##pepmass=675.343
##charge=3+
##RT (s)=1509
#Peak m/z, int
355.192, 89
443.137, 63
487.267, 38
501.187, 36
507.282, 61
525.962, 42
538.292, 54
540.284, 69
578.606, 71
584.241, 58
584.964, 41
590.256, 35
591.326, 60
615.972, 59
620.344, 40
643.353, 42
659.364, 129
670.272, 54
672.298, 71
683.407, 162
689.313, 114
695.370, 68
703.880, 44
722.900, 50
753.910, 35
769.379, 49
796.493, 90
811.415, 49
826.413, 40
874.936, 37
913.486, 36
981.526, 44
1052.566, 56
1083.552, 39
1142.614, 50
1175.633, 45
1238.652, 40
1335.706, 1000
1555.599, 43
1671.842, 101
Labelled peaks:
y4 355.192
b6-H2O 501.187
y13-H2O 2+ 659.364
y7 683.407
b8 689.313
y14-NH3 2+ 695.370
y14 2+ 703.880
y8 796.493
b17-H2O 2+ 826.413
b18-H2O 2+ 874.936
y12 1238.652
y13 1335.706
Candidate peptides: {"SAASSDVAPPETDISKLPPAA": 0.90}
Elemental formula: C87H142N22O33; Backbone bonds with an ion: 6 of 20; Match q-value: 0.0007; Observed mass: 2023.007 Da; Termini: one end was not made by the enzyme; Residues whose order the peaks leave open: S1-V7, P10-D13, S15-L17, P18-A21

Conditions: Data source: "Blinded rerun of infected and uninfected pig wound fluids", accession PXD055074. The biological source of the sample is Sus scrofa domesticus. Recorded for this sample: material: wound fluid from dressing; time: 24 hours post infection (day 1); extract: endogenous peptides (30 kDa filtrate). Peptides were produced with trypsin as the protease. The instrument in this experiment was timsTOF HT.